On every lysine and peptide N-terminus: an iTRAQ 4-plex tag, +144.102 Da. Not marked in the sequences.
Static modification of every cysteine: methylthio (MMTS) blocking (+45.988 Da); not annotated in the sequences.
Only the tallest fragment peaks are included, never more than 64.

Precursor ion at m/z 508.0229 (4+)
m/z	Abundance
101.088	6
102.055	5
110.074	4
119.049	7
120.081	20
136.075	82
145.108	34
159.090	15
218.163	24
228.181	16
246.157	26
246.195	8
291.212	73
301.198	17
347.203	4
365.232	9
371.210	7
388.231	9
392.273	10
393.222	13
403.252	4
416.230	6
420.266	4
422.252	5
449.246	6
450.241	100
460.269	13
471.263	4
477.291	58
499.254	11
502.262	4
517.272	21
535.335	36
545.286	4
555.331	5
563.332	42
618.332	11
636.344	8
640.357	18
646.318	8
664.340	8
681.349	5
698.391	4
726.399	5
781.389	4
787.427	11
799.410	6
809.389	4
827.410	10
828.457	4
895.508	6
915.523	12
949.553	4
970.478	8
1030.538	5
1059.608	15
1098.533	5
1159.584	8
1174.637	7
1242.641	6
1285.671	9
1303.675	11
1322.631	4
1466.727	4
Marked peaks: 291.212 (y1 +K) | 477.291 (y2 +W) | 640.357 (y3 +Y) | 787.427 (y4 +F) | 1059.608 (y5 +K) | 1174.637 (y6 +D) | 1303.675 (y7 +E) | 1466.727 (y8 +Y) | 246.157 (b1 +T) | 393.222 (b2 +F) | 450.241 (b3 +G) | 563.332 (b4 +L) | 726.399 (b5 +Y) | 970.478 (b7 +ED) | 1242.641 (b8 +K) | 460.269 (y2-NH3) | 1285.671 (y7-H2O) | 218.163 (a1) | 365.232 (a2) | 422.252 (a3) | 535.335 (a4) | 698.391 (a5) | 388.231 (int DK) | 392.273 (int KF-CO) | 420.266 (int KF) | 517.272 (int EDK) | 664.340 (int EDKF) | 102.055 (imm E) | 120.081 (imm F) | 136.075 (imm Y) | 159.090 (imm W) | 145.108 (cleaved tag)
Likeliest peptide: TFGLYEDKFYWK
Reliability: very strong, 99%
Mods: only the fixed ones
Calculated mass: 2028.0722 Da
Explained intensity: 77%
Bonds covered: 11 of 11
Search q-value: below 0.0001
Precursor neutral mass: 2028.062 Da
Order taken from the database: none

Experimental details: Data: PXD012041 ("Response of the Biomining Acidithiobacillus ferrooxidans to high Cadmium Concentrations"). Sample: Acidithiobacillus ferrooxidans ATCC 53993. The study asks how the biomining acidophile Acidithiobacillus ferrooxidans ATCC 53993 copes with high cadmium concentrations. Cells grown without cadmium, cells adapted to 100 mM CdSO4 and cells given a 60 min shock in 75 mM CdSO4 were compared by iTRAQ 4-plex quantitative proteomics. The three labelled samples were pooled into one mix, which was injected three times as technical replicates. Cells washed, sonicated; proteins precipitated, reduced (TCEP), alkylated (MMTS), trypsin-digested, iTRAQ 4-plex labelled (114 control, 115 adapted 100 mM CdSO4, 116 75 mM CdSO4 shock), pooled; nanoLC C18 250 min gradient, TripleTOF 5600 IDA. The sample: strain: ATCC 53993; material: cells; itraq mix: control (114), adapted to 100 mM CdSO4 (115), 60 min shock in 75 mM CdSO4 (116). Proteins were proteolysed with trypsin. The spectra were recorded on TripleTOF 5600.